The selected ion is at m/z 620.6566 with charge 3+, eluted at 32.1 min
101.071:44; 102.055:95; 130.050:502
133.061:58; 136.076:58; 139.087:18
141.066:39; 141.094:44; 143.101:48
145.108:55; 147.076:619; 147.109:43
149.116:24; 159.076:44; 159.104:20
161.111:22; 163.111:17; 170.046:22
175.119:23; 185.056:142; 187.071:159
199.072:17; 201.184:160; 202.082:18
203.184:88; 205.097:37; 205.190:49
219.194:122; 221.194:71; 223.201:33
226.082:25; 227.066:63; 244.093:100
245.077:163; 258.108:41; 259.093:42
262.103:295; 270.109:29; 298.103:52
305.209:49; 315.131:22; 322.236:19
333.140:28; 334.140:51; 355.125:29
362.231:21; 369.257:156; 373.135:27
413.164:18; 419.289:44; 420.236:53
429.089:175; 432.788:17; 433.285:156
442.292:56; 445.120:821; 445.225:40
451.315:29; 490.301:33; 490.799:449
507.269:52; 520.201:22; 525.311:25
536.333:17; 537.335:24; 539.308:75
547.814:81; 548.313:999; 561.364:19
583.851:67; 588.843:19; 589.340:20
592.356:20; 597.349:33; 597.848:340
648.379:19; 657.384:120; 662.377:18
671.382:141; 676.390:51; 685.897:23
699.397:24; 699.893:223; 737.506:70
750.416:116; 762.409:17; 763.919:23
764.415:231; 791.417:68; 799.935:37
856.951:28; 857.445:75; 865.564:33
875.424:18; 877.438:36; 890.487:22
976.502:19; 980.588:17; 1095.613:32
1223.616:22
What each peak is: y1 +Q = 147.076, y2 +D = 262.103, y3 +A = 333.140, b1 +[iTRAQ8plex]-K[iTRAQ8plex] = 737.506, b1²⁺ = 369.257, b2 +Q = 865.564, b2²⁺ = 433.285, b3 +N[Deamidated] = 980.588, b3²⁺ = 490.799, b4 +D = 1095.613, b4²⁺ = 548.313, b5²⁺ +V = 597.848, b6²⁺ +F = 671.382, b7²⁺ +G = 699.893, b8²⁺ +E = 764.415, b9²⁺ +A = 799.935, b10²⁺ +D = 857.445, y1-NH3 = 130.050, y2-H2O = 244.093, y2-NH3 = 245.077, y3-H2O = 315.131, b4-H2O²⁺ = 539.308, b5-H2O²⁺ = 588.843, b5-NH3²⁺ = 589.340, b6-H2O²⁺ = 662.377, b9-NH3²⁺ = 791.417, internal GE-CO = 159.076, internal GE = 187.071, internal FG = 205.097, internal GEA = 258.108, internal FGE = 334.140, internal GEAD = 373.135, Imm-Q = 101.071, Imm-E = 102.055, intact tag = 305.209
Plausible peptides:
1. [iTRAQ8plex]-K[iTRAQ8plex]QN[Deamidated]DVFGEADQ 99%
Modifications: an iTRAQ 8-plex tag on the N-terminus, an iTRAQ 8-plex tag on K1 and deamidation on N3 | Calculated mass: 1858.9522 Da | Mass error: -2.3 ppm | Matched intensity: 60% | Neutral mass: 1858.948 Da | Residues the ladder does not order: none

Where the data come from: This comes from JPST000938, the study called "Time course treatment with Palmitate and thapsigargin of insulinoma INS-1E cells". Derived from Rattus rattus. Sample details: material: INS-1E insulinoma cells; strain: INS-1E. Peptides were produced with trypsin as the protease. Setup: LTQ Orbitrap Velos, HCD.